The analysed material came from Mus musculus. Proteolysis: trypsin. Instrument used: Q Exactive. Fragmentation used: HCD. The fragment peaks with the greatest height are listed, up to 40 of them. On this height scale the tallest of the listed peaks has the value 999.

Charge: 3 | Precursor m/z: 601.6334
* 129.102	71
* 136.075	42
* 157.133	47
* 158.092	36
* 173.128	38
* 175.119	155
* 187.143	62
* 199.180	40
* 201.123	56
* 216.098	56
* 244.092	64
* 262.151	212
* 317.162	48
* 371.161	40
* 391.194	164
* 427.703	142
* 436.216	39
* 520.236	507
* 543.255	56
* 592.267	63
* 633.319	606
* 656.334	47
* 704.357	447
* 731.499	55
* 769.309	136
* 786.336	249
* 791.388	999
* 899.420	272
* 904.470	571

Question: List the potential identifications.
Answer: NEK[GG]DNALLSAIEESR
Estimated probability: 0.99

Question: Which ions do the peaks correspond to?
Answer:
  158.09 y1-17
  173.13 int. LS-28
  175.12 y1
  201.12 int. LS
  216.10 a2
  244.09 b2
  262.15 y2
  317.16 y5^2+
  391.19 y3
  520.24 y4
  543.26 int. K[GG]DNA
  633.32 y5
  704.36 y6
  769.31 b6-17
  786.34 b6
  791.39 y7
  899.42 b7
  904.47 y8

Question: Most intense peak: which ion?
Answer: Identity of m/z 791.388: y7 - the last 7 residues (SAIEESR), charge 1+.

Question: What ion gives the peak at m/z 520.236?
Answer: The peak at m/z 520.236 is the ion y4, which here means the last 4 residues (EESR), charge 1+.

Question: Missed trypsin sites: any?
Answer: No.

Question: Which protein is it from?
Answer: Nuclear pore complex protein Nup93 (Nup93, Q8BJ71), residues 104 to 118.